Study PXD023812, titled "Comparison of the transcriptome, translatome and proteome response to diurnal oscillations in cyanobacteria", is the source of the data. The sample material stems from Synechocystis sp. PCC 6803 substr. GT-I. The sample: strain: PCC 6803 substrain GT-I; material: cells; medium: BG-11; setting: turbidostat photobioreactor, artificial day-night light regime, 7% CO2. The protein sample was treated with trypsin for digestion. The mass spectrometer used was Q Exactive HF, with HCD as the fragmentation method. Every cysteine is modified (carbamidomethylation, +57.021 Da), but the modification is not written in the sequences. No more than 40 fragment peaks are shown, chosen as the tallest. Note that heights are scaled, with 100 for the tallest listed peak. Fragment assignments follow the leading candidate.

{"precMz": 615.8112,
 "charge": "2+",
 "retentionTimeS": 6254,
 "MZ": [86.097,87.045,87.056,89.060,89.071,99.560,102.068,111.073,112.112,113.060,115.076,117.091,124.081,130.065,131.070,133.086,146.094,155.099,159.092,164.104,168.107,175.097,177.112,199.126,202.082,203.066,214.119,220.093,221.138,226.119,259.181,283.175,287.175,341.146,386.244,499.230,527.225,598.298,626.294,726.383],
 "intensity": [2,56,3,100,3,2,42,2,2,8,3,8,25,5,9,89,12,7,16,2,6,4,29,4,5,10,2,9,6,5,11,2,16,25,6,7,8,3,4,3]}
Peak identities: 86.097 Imm-L/I, 87.056 Imm-N, 146.094 a1, 159.092 Imm-W, 202.082 y2-H2O, 203.066 y2-NH3, 220.093 y2, 259.181 a2, 287.175 b2, 386.244 b3, 726.383 b6
Proposed peptide: [Delta:H(2)C(2)]-FLVPQDWVNS
Assignment confidence: 0.35
Measured neutral mass: 1229.608 Da